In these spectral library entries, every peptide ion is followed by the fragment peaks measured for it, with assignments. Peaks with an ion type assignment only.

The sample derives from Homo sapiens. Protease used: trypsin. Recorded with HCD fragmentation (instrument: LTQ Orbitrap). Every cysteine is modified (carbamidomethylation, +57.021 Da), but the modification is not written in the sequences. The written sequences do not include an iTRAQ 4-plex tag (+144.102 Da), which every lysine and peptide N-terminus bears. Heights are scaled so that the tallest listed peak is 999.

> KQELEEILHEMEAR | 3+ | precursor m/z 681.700
[110.071]=460[imm H] [158.092]=131[y1-NH3] [175.119]=222[y1] [223.155]=45[internal-LH-CO] [229.129]=128[y2-NH3] [246.156]=659[y2] [249.099]=131[internal-HE-H2O] [251.150]=135[internal-LH]
[267.108]=78[internal-HE] [273.190]=155[b2++] [329.197]=46[b3-NH3++] [337.711]=668[b3++] [386.674]=190[y6++] [394.252]=400[b4++] [417.313]=68[b1] [450.260]=47[b5-NH3++]
[458.774]=783[b5++] [506.238]=519[y4] [514.291]=59[b6-H2O++] [523.295]=999[b6++] [545.370]=78[b2] [579.837]=308[b7++] [617.272]=145[y5-H2O] [635.281]=852[y5]
[636.378]=76[b8++] [674.414]=187[b3] [675.695]=61[p-H2O+++] [755.315]=50[y6-NH3] [769.431]=53[b10++] [769.933]=73[b10++ 13C] [772.341]=570[y6] [787.498]=90[b4]
[885.425]=81[y7] [916.543]=57[b5] [1045.581]=54[b6]
Confidence: firm

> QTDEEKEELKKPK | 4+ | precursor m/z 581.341
[145.109]=404[intact tag] [273.169]=132[b1] [291.215]=463[y1] [370.258]=248[y2-H2O] [388.268]=972[y2] [466.837]=111[y4++] [472.215]=102[b3-NH3] [489.243]=959[b3]
[523.377]=398[y5++] [526.015]=442[y8+++] [569.028]=294[y9+++] [574.787]=64[b7++] [575.288]=91[b7++ 13C] [577.089]=319[p-NH3++++] [577.339]=470[p-NH3++++ 13C] [578.895]=63[y6-H2O++]
[587.900]=104[y6++] [612.043]=636[y10+++] [612.377]=999[y10+++ 13C] [618.285]=215[b4] [639.307]=111[b8++] [645.702]=146[b11+++] [646.036]=327[b11+++ 13C] [652.420]=78[y7++]
[652.922]=91[y7++ 13C] [660.465]=78[y3] [684.067]=246[y12+++] [684.400]=560[y12+++ 13C] [747.328]=67[b5]
Confidence: firm